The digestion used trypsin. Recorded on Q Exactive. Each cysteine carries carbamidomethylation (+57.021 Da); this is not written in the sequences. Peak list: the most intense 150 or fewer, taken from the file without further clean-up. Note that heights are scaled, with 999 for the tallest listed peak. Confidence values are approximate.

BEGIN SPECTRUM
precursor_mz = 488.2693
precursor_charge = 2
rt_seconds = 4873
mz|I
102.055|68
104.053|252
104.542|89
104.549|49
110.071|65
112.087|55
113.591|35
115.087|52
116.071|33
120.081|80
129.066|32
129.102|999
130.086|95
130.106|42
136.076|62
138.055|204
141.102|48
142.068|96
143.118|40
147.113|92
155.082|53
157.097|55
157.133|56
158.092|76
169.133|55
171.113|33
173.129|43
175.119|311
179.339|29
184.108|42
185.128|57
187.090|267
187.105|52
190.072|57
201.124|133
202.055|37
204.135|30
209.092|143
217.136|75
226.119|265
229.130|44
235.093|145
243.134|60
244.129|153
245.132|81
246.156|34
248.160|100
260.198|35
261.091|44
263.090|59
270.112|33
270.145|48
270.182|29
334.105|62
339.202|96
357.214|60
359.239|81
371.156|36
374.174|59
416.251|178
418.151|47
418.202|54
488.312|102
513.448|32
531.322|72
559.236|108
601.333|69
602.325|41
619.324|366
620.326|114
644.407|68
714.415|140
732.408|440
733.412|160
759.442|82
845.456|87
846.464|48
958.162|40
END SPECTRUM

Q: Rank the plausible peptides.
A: DKLMELAR (confident)

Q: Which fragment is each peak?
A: 102.06 immonium E, 104.05 immonium M, 112.09 immonium R-NH3, 158.09 y1-NH3, 175.12 y1, 226.12 b2-H2O, 229.13 y2-NH3, 244.13 b2, 246.16 y2, 339.20 b3-H2O, 357.21 b3, 359.24 y3, 374.17 int(LME), 619.32 y5, 620.33 y5 M+1, 732.41 y6, 733.41 y6 M+1